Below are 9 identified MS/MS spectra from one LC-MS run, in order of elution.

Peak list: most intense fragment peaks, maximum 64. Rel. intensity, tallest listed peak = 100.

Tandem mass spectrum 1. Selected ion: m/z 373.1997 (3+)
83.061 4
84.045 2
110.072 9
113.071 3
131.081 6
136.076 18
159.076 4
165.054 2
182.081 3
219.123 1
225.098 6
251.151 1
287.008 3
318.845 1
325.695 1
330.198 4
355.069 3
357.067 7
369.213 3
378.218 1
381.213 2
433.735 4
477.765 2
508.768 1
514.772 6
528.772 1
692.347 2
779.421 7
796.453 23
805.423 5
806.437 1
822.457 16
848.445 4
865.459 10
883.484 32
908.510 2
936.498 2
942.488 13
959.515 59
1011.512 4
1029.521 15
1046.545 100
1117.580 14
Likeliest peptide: ASHLRRSQY
Est. probability: 0.98
Molecular formula: C47H76N18O14; Explained intensity: 68%; Taxon: Homo sapiens; Observed mass: 1116.577 Da; Stretches of unproven order: L4-Q8
Ions assigned: 84.045 [immonium Q-NH3], 110.072 [immonium H], 131.081 [a2], 136.076 [immonium Y], 159.076 [b2], 182.081 [y1], 225.098 [int(SH)], 251.151 [int(HL)], 514.772 [y8-H2O++], 692.347 [y5-NH3], 805.423 [y6-NH3], 822.457 [y6], 942.488 [y7-NH3], 959.515 [y7], 1029.521 [y8-NH3], 1046.545 [y8], 1117.580 [p]

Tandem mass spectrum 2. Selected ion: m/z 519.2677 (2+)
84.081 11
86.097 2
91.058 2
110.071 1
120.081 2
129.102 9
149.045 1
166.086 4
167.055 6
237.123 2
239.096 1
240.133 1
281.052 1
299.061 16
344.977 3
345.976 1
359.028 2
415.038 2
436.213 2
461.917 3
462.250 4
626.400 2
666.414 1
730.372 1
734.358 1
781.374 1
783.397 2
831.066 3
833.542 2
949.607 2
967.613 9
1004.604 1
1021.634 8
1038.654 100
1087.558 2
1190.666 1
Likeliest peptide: KQEESKAAF
Est. probability: 0.90
Molecular formula: C45H72N12O16; Explained intensity: 12%; Taxon: Homo sapiens; Observed mass: 1036.521 Da; Stretches of unproven order: K1-Q2, E3-K6
Ions assigned: 84.081 [immonium K-NH3], 120.081 [immonium F], 166.086 [y1], 237.123 [y2], 240.133 [b2-NH3], 730.372 [b6], 781.374 [y7], 783.397 [b7-H2O]

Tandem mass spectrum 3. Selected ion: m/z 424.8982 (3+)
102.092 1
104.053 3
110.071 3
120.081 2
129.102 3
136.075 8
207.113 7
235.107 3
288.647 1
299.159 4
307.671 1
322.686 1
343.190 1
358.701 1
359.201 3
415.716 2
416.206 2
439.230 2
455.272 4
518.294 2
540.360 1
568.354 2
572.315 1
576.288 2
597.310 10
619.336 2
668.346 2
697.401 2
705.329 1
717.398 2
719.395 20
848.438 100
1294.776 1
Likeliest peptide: RQLGLEHTRY
Est. probability: 0.90
Molecular formula: C55H89N19O16; Explained intensity: 13%; Taxon: Homo sapiens; Observed mass: 1271.673 Da; Stretches of unproven order: R1-G4, T8-Y10
Ions assigned: 110.071 [immonium H], 136.075 [immonium Y], 288.647 [y4++], 439.230 [y3], 455.272 [b4], 540.360 [a5], 568.354 [b5], 576.288 [y4], 697.401 [b6], 705.329 [y5]

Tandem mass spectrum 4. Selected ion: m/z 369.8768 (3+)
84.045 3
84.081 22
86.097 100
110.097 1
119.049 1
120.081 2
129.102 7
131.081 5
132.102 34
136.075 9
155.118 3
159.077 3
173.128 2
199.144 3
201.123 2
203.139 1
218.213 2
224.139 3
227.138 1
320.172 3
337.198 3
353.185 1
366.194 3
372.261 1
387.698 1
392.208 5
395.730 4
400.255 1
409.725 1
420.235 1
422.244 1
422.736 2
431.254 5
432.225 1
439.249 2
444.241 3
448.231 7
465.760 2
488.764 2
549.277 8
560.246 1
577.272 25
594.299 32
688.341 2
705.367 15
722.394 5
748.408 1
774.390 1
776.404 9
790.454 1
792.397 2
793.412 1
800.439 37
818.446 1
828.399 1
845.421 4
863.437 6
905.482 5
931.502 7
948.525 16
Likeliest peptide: RYQEKISAL
Est. probability: 0.99
Molecular formula: C49H82N14O15; Explained intensity: 68%; Taxon: Homo sapiens; Observed mass: 1106.609 Da; Stretches of unproven order: R1-Y2
Ions assigned: 84.045 [immonium E-H2O], 84.081 [immonium K-NH3], 86.097 [immonium L/I], 131.081 [int(SA-CO)], 132.102 [y1], 136.075 [immonium Y], 159.077 [int(SA)], 173.128 [int(IS-CO)], 201.123 [int(IS)], 203.139 [y2], 320.172 [b2], 353.185 [b5++], 400.255 [int(KISA)], 409.725 [b6++], 420.235 [a3], 444.241 [b7-H2O++], 448.231 [b3], 488.764 [b8++], 549.277 [a4], 560.246 [b4-NH3], 577.272 [b4], 688.341 [b5-NH3], 705.367 [b5], 790.454 [a6], 800.439 [b6-H2O], 818.446 [b6], 905.482 [b7]

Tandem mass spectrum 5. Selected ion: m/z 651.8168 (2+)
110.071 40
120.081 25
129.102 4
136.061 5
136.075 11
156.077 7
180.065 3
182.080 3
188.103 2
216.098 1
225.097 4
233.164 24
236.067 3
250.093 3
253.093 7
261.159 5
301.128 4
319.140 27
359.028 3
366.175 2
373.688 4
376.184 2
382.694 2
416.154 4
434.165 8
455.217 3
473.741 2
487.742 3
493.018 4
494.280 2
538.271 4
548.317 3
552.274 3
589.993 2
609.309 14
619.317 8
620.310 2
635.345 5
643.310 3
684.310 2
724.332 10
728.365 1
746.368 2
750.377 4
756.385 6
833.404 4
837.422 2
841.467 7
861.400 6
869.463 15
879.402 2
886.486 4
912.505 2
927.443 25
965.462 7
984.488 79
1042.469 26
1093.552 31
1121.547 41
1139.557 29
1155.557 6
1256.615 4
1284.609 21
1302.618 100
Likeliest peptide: FLDSRHLDHY
Est. probability: 0.99
Molecular formula: C59H83N17O17; Explained intensity: 75%; Taxon: Homo sapiens; Observed mass: 1301.619 Da; Stretches of unproven order: S4-R5
Ions assigned: 110.071 [immonium H], 120.081 [immonium F], 136.075 [immonium Y], 182.080 [y1], 225.097 [int(DH-CO)], 233.164 [a2], 253.093 [int(DH)], 261.159 [b2], 301.128 [y2-H2O], 319.140 [y2], 366.175 [int(HLD)], 376.184 [b3], 416.154 [y3-H2O], 434.165 [y3], 455.217 [y7-H2O++], 494.280 [int(SRHL)], 552.274 [b9-H2O++], 619.317 [b5], 643.310 [p-NH3++], 684.310 [y5], 756.385 [b6], 841.467 [a7], 869.463 [b7], 927.443 [y7], 984.488 [b8], 1042.469 [y8], 1093.552 [a9], 1121.547 [b9], 1155.557 [y9], 1302.618 [p]

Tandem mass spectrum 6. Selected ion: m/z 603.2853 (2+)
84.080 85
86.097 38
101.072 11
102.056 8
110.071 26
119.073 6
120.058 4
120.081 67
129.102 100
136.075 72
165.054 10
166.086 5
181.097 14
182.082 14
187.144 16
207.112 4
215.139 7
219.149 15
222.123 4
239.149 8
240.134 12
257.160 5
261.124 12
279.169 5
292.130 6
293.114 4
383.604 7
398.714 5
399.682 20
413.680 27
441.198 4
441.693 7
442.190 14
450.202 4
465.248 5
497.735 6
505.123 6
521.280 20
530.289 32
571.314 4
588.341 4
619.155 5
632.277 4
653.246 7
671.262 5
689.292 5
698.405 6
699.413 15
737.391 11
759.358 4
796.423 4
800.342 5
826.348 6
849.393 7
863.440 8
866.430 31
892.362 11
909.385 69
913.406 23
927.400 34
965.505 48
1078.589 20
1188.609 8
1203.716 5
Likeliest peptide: KQMEDGHTLF
Est. probability: 0.99
Molecular formula: C52H80N14O17S; Explained intensity: 39%; Taxon: Homo sapiens; Observed mass: 1204.556 Da; Stretches of unproven order: K1-Q2, M3-D5
Ions assigned: 84.080 [immonium K-NH3], 86.097 [immonium L/I], 101.072 [immonium Q], 102.056 [immonium E], 110.071 [immonium H], 120.081 [immonium F], 166.086 [y1], 239.149 [b2-H2O], 240.134 [b2-NH3], 257.160 [b2], 279.169 [y2], 413.680 [b7++], 632.277 [b5], 689.292 [b6], 826.348 [b7], 909.385 [b8-H2O], 927.400 [b8]
Likely co-fragmented peptide: KLVEAIRTNY, charge 2, m/z 603.85; its peaks: 182.082 [y1], 737.391 [y6], 866.430 [y7], 965.505 [y8], 1078.589 [y9]

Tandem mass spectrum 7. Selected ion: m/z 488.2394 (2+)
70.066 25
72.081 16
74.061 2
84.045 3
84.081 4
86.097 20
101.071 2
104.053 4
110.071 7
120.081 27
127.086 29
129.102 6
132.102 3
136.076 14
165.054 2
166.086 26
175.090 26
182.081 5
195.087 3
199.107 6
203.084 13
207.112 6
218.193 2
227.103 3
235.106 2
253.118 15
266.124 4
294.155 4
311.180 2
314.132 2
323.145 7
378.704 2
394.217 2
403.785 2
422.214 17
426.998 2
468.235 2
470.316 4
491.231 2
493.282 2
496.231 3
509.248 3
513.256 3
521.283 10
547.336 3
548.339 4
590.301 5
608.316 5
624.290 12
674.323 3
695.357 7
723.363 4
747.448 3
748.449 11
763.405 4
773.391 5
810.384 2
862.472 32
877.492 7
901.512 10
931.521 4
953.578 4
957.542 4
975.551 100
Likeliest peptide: AMVGHQVSF
Est. probability: 0.99
Molecular formula: C43H66N12O12S; Explained intensity: 35%; Taxon: Homo sapiens; Observed mass: 974.464 Da; Stretches of unproven order: A1-M2, G4-H5
Ions assigned: 72.081 [immonium V], 84.045 [immonium Q-NH3], 101.071 [immonium Q], 104.053 [immonium M], 110.071 [immonium H], 120.081 [immonium F], 166.086 [y1], 175.090 [a2], 203.084 [b2], 235.106 [y2-H2O], 253.118 [y2], 294.155 [int(VGH)], 323.145 [int(GHQ)], 422.214 [int(VGHQ)], 468.235 [a5], 496.231 [b5], 624.290 [b6], 674.323 [y6], 723.363 [b7], 773.391 [y7], 810.384 [b8]

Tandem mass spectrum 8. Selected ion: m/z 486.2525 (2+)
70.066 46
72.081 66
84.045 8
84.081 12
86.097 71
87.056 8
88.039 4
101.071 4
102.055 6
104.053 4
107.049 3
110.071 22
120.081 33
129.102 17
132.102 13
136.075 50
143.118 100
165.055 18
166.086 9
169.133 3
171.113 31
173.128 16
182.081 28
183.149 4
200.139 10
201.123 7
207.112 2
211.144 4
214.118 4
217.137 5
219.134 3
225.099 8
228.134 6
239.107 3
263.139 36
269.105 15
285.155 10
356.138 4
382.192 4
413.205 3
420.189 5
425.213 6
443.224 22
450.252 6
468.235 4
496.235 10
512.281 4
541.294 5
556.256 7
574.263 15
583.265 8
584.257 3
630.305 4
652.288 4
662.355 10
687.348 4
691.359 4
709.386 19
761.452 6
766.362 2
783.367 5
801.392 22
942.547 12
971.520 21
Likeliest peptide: AVNIMHSSL
Est. probability: 0.99
Molecular formula: C41H70N12O13S; Explained intensity: 52%; Taxon: Homo sapiens; Observed mass: 970.490 Da; Stretches of unproven order: A1-V2, H6-S7
Ions assigned: 72.081 [immonium V], 86.097 [immonium L/I], 87.056 [immonium N], 104.053 [immonium M], 110.071 [immonium H], 132.102 [y1], 143.118 [a2], 171.113 [b2], 200.139 [int(NI-CO)], 201.123 [y2-H2O], 214.118 [int(VN)], 219.134 [y2], 225.099 [int(HS)], 228.134 [int(NI)], 269.105 [int(MH)], 285.155 [b3], 356.138 [int(MHS)], 382.192 [int(IMH)], 425.213 [y4-H2O], 443.224 [y4], 496.235 [int(NIMH)], 556.256 [y5-H2O], 574.263 [y5], 687.348 [y6], 801.392 [y7]

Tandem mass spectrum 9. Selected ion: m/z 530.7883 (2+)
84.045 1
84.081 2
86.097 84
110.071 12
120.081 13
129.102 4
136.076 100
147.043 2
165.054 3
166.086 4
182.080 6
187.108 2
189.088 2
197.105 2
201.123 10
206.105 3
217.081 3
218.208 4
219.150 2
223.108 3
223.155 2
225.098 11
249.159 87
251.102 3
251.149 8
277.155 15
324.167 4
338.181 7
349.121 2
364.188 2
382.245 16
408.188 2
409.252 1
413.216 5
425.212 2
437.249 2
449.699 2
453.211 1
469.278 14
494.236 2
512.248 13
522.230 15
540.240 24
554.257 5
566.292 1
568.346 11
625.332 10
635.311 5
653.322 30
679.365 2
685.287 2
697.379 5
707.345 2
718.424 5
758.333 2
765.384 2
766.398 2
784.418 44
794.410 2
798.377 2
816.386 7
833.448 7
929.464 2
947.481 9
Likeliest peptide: LYSEVSHLL
Est. probability: 0.99
Molecular formula: C49H77N11O15; Explained intensity: 71%; Taxon: Homo sapiens; Observed mass: 1059.562 Da; Stretches of unproven order: none
Ions assigned: 84.045 [immonium E-H2O], 86.097 [immonium L/I], 110.071 [immonium H], 136.076 [immonium Y], 187.108 [int(VS)], 189.088 [int(SE-CO)], 197.105 [int(SH-CO)], 217.081 [int(SE)], 223.108 [int(YS-CO)], 223.155 [int(HL-CO)], 225.098 [int(SH)], 249.159 [a2], 251.102 [int(YS)], 251.149 [int(HL)], 277.155 [b2], 324.167 [int(VSH)], 338.181 [int(SHL)], 364.188 [b3], 382.245 [y3], 437.249 [int(VSHL)], 453.211 [int(EVSH)], 469.278 [y4], 568.346 [y5], 697.379 [y6], 766.398 [y7-H2O], 784.418 [y7], 798.377 [b7-H2O], 816.386 [b7], 929.464 [b8], 947.481 [y8]

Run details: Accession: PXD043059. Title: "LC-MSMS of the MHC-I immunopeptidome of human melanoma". The material is from Homo sapiens. These peptides were analyzed without prior protease digestion. Spectra from orbitrap.